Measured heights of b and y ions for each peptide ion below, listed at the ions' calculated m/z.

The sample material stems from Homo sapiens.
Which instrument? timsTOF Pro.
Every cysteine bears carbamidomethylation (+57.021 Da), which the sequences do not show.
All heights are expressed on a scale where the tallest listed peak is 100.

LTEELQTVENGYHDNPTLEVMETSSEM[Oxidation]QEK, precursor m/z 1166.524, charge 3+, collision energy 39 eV
404.214: 53 "y3" / 767.324: 60 "y6" / 854.356: 59 "y7" / 872.395: 100 "b15^2" / 971.445: 9 "b17^2" / 1084.446: 43 "y9" /
1142.042: 42 "b20^2" / 1342.078: 95 "y23^2"

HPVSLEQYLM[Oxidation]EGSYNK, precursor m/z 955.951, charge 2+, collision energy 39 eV
235.119: 81 "b2" / 261.156: 61 "y2" / 421.219: 100 "b4" / 424.219: 44 "y3" / 568.273: 29 "y5" / 697.315: 32 "y6" /
791.405: 21 "b7" / 844.351: 21 "y7" / 957.435: 43 "y8" / 1067.552: 24 "b9" / 1487.683: 21 "b13"

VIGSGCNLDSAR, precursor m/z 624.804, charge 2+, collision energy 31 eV
213.160: 2 "b2" / 246.156: 1 "y2" / 270.181: 3 "b3" / 333.188: 14 "y3" / 357.213: 2 "b4" / 414.235: 2 "b5" /
448.215: 21 "y4" / 561.299: 4 "y5" / 574.265: 1 "b6" / 675.342: 15 "y6" / 688.308: 1 "b7" / 801.392: 1 "b8" /
835.373: 12 "y7" / 892.394: 24 "y8" / 916.419: 1 "b9" / 979.426: 12 "y9" / 1003.451: 1 "b10" / 1036.448: 100 "y10" /
1074.488: 1 "b11" / 1149.532: 5 "y11"

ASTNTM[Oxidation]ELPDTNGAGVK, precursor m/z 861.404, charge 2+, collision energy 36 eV
431.261: 100 "y5" / 475.215: 80 "b5" / 646.352: 67 "y7" / 751.293: 35 "b7" / 858.432: 62 "y9" / 864.377: 67 "b8" /
971.516: 45 "y10" / 1100.558: 42 "y11" / 1348.641: 41 "y13"

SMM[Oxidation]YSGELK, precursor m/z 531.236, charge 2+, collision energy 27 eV
219.080: 67 "b2" / 260.197: 59 "y2" / 366.115: 30 "b3" / 389.239: 37 "y3" / 446.261: 34 "y4" / 529.179: 37 "b4" /
533.293: 70 "y5" / 616.211: 36 "b5" / 696.356: 100 "y6" / 802.275: 36 "b7" / 843.392: 14 "y7" / 915.359: 12 "b8"

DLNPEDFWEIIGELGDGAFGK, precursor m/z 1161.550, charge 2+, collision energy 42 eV
343.161: 99 "b3" / 479.261: 71 "y5" / 594.288: 52 "y6" / 651.310: 97 "y7" / 831.352: 84 "b7" / 950.458: 100 "y10" /
1063.542: 12 "y11" / 1146.474: 77 "b9" / 1259.558: 36 "b10"

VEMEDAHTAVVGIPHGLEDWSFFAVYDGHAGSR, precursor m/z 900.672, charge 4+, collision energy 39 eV
292.649: 68 "y6^2" / 350.162: 100 "y7^2" / 390.210: 34 "y4" / 431.694: 61 "y8^2" / 481.228: 71 "y9^2" / 489.201: 33 "b4" /
527.268: 53 "y5" / 584.290: 66 "y6" / 590.281: 69 "y11^2" / 591.777: 61 "b11^2" / 699.317: 37 "y7" / 707.331: 38 "y13^2" /
800.371: 75 "y14^2" / 812.324: 63 "b7" / 862.380: 42 "y8" / 913.372: 14 "b8" / 922.405: 58 "y16^2" / 943.459: 55 "b18^2" /
961.449: 37 "y9" / 978.947: 50 "y17^2" / 1000.973: 29 "b19^2" / 1032.486: 55 "y10" / 1124.514: 80 "y20^2" / 1137.528: 39 "b21^2" /
1179.554: 27 "y11" / 1239.567: 12 "b12"

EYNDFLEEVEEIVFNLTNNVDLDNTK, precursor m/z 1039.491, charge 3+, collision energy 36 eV
362.203: 81 "y3" / 477.230: 21 "y4" / 590.314: 65 "y5" / 705.341: 52 "y6" / 754.373: 56 "y13^2" / 782.336: 53 "b6" /
804.410: 100 "y7" / 989.492: 44 "y17^2" / 1032.496: 58 "y9" / 1133.543: 54 "y10" / 1246.627: 43 "y11" / 1397.574: 34 "b11"

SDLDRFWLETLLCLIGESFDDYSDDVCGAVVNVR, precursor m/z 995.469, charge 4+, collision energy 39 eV
388.230: 90 "y3" / 437.732: 100 "y8^2" / 487.299: 38 "y4" / 586.367: 65 "y5" / 632.304: 82 "b10^2" / 657.404: 35 "y6" /
688.846: 76 "b11^2" / 714.426: 67 "y7" / 745.388: 77 "b12^2" / 825.403: 51 "b13^2" / 874.456: 99 "y8" / 881.945: 62 "b14^2" /
915.902: 89 "y16^2" / 1031.519: 78 "b17^2" / 1052.450: 52 "y19^2" / 1075.035: 31 "b18^2" / 1108.992: 72 "y20^2" / 1376.684: 52 "b11" /
1503.671: 9 "b25^2"

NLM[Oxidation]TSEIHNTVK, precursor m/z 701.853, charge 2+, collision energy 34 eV
246.181: 62 "y2" / 375.170: 53 "b3" / 461.272: 77 "y4" / 476.217: 71 "b4" / 598.331: 56 "y5" / 711.415: 100 "y6" /
805.376: 31 "b7" / 840.457: 33 "y7" / 927.489: 52 "y8" / 942.435: 27 "b8" / 1028.537: 64 "y9" / 1157.526: 31 "b10" /
1175.573: 33 "y10"